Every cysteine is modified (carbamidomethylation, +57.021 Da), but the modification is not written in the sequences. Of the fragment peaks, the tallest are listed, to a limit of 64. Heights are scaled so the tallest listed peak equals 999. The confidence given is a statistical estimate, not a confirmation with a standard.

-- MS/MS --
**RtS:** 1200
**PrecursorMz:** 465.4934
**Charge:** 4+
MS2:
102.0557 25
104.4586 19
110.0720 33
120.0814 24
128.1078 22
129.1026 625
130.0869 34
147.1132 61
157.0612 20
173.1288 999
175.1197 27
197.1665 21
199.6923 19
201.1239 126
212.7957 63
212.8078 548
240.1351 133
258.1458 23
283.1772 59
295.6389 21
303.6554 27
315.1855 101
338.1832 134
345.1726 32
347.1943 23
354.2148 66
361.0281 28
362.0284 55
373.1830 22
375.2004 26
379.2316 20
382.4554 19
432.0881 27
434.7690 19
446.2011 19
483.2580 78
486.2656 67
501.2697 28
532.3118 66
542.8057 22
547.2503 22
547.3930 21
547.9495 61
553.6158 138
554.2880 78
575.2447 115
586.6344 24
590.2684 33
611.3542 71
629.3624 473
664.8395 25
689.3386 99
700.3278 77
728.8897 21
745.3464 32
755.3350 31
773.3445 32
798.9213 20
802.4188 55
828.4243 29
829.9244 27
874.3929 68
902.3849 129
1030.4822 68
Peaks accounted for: 102.0557 [imm(E)] | 129.1026 [y1-H2O] | 130.0869 [y1-NH3] | 147.1132 [y1] | 173.1288 [a2] | 201.1239 [b2] | 258.1458 [y2-H2O] | 283.1772 [int(KPG)] | 315.1855 [y6(2+)] | 347.1943 [y3] | 354.2148 [int(PGKA)] | 373.1830 [int(SRE)] | 379.2316 [y7(2+)] | 446.2011 [int(SDSR)] | 483.2580 [int(PGKAE)] | 486.2656 [y13(3+)] | 532.3118 [y5] | 542.8057 [y10(2+)] | 553.6158 [y15(3+)] | 611.3542 [y6-H2O] | 629.3624 [y6] | 728.8897 [y13(2+)] | 829.9244 [y15(2+)]
Proposed peptides:
1) SLSDSREPTEKPGKAEK: high
Molecular formula: C77H131N23O30; Calculated monoisotopic mass: 1857.9432 Da; Precursor mass error: +0.7 ppm; Bond coverage: 8 of 16; Species: Homo sapiens; Order taken from the database: S1-L2, S3-D4, S5-E7, P8-E10, G13-K14, A15-E16

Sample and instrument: Recorded for this sample: material: SDS-PAGE gel band of immunoprecipitate; treatment: immunoprecipitation with monoclonal antibody; extract: antibody pull-down, in-gel digest. Digestion protease: trypsin. For these spectra the fragmentation method was HCD.